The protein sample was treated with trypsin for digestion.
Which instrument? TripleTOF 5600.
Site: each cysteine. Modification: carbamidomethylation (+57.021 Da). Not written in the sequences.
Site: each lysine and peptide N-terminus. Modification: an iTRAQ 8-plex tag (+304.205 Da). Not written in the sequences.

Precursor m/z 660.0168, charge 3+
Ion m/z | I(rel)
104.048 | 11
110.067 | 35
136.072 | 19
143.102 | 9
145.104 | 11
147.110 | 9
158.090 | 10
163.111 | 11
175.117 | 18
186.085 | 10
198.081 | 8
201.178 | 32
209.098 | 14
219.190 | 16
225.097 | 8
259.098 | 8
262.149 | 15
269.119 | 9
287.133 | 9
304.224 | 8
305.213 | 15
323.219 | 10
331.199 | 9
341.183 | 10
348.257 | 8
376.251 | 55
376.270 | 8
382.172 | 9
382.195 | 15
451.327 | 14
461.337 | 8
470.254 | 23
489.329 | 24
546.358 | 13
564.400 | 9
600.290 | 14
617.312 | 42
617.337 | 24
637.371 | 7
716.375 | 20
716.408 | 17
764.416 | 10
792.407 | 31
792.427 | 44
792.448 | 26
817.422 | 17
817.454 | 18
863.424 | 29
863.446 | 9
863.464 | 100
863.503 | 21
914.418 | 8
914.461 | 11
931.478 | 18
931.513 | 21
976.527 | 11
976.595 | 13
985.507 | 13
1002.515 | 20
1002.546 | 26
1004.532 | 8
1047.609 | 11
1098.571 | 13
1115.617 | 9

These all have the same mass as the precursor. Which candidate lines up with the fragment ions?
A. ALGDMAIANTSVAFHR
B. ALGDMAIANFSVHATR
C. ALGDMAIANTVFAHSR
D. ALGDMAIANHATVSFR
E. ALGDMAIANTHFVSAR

Candidate C: ALGDMAIANTVFAHSR.

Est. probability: 0.99
Labelled peaks:
158.090,y1-NH3
175.117,y1
225.097,internal-HS
262.149,y2
305.213,cleaved tag
348.257,a1
376.251,b1
461.337,a2
470.254,y4
489.329,b2
546.358,b3
600.290,y5-NH3
617.312,y5
716.375,y6
792.427,b5
817.422,y7
863.464,b6
914.461,y8-NH3
931.478,y8
976.527,b7
1002.515,y9
1098.571,y10-NH3
1115.617,y10